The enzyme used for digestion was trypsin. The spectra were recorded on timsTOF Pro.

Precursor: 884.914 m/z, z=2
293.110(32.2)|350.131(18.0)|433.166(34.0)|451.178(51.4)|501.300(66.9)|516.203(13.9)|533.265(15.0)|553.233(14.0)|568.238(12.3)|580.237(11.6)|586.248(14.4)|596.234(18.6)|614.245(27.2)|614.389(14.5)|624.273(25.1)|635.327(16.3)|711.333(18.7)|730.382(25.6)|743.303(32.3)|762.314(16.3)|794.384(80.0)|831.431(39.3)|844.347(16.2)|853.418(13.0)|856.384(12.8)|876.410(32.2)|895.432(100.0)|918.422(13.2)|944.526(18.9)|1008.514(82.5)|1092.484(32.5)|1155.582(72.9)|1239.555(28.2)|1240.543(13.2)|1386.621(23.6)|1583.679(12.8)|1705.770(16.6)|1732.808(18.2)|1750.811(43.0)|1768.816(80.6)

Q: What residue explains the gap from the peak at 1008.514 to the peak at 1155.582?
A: That is a gap of 147.068, so it matches phenylalanine (F) (residue mass 147.068).

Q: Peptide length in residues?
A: It has 15 residues.

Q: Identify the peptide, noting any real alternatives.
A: YEGTYFLTGIM[+15.9949]SWGK (very high)

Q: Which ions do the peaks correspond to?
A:
b2	293.11
b3	350.13
b4-H2O	433.17
b4	451.18
a5	586.25
b5-H2O	596.23
b5	614.25
y5	624.27
y7-CH4SO	730.38
b6-H2O	743.30
y7	794.38
y8-CH4SO	831.43
b7-H2O	856.38
p-NH3²⁺	876.41
y8	895.43
y9	1008.51
y10	1155.58
p	1768.82

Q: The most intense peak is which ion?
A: Identity of m/z 895.432: y8 - the last 8 residues (TGIMSWGK), charge 1+.

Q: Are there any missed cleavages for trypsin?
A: No site was missed.